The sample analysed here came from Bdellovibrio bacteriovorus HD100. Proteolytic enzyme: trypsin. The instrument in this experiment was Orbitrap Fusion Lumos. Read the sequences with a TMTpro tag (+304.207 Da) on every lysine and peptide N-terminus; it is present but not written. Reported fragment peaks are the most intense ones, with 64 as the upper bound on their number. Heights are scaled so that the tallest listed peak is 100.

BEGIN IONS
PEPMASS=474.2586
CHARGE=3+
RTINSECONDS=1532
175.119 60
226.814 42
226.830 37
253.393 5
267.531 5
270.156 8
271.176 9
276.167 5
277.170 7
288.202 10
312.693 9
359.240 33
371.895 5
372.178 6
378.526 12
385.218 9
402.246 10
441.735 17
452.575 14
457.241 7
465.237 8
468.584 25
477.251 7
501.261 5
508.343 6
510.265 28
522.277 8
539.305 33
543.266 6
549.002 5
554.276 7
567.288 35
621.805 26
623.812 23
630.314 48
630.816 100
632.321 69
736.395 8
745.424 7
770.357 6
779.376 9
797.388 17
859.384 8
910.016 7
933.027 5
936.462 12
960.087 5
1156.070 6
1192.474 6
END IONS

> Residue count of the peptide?
It contains 8 residues.

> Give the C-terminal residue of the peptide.
It is arginine (R).

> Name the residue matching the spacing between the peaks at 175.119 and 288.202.
The gap is 113.083, which matches leucine or isoleucine (L/I), residue mass 113.084.

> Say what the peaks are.
y1 +R = 175.119; y2 +L = 288.202; y3 +N = 402.246; y4 +H = 539.305; y4++ = 270.156; y6 +EE = 797.388; y7++ +R = 477.251; b2++ +YR = 312.693; b4++ +EE = 441.735; b5++ +H = 510.265; b6++ +N = 567.288; y2-NH3 = 271.176; y3-NH3 = 385.218; y4-NH3 = 522.277; y6-H2O = 779.376; y7-NH3 = 936.462; b3-NH3 = 736.395; b5-H2O++ = 501.261; precursor-NH3+++ = 468.584

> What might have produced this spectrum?
YREEHNLR, probability 0.99

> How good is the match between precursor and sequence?
Calculated m/z 474.2587 implies an error of -0.3 ppm.

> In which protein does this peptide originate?
Succinyl-diaminopimelate desuccinylase (dapE, Q6MRF8), residues 195 to 202.

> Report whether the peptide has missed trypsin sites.
1 missed: after R2.